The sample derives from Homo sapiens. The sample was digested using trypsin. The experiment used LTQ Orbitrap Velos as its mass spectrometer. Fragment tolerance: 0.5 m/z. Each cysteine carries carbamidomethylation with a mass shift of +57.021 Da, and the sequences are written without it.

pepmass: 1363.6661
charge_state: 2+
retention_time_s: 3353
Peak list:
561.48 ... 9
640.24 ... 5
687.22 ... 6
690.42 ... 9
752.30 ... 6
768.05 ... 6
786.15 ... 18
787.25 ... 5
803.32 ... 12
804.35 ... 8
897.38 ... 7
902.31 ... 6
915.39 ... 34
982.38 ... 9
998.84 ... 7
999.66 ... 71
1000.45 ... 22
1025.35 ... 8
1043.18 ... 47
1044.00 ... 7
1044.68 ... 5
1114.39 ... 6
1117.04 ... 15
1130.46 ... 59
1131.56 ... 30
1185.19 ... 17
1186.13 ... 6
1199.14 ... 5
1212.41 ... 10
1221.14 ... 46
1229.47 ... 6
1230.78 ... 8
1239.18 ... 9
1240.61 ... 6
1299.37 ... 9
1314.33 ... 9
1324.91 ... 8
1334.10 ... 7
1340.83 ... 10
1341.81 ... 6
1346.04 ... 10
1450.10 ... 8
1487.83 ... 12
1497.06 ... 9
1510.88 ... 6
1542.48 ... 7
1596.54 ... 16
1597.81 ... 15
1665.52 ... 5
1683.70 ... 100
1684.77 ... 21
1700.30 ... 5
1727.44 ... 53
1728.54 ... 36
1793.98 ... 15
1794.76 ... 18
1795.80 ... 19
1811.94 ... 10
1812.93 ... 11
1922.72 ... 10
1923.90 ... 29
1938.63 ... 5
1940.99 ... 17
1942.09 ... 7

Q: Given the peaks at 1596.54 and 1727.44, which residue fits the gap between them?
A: A difference of 130.90 is observed; it matches methionine (M), residue mass 131.04.

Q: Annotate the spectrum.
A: y4 = 561.48; y5 = 690.42; y6 = 803.32; y7 = 902.31; y8 = 999.66; y9 = 1130.46; y10 = 1229.47; y12 = 1487.83; y14 = 1683.70; y15 = 1811.94; y16 = 1940.99; y18 2+ = 1117.04; y20 2+ = 1221.14; y21 2+ = 1314.33; b6 = 786.15; b7 = 915.39; b8 = 1043.18; b10 = 1239.18; b13 = 1596.54; b14 = 1727.44; y8-NH3 = 982.38; y16-H2O = 1922.72; b5-NH3 = 640.24; b6-H2O = 768.05; b7-H2O = 897.38; b8-H2O = 1025.35; b16 or y16-NH3 = 1923.90; b6 13C = 787.25; y6 13C = 804.35; b8 13C = 1044.00; y9 13C = 1131.56; y14 13C = 1684.77; b14 13C = 1728.54; y15 13C = 1812.93; y16 13C = 1942.09

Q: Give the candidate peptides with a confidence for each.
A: VWAHYEEQPVEEVMPVLEEKER - secure

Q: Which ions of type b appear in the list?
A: b6, b7, b8, b10, b13 and b14.

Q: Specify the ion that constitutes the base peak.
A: Ion y14 is the peak at m/z 1683.70: the last 14 residues (PVEEVMPVLEEKER), charge 1+.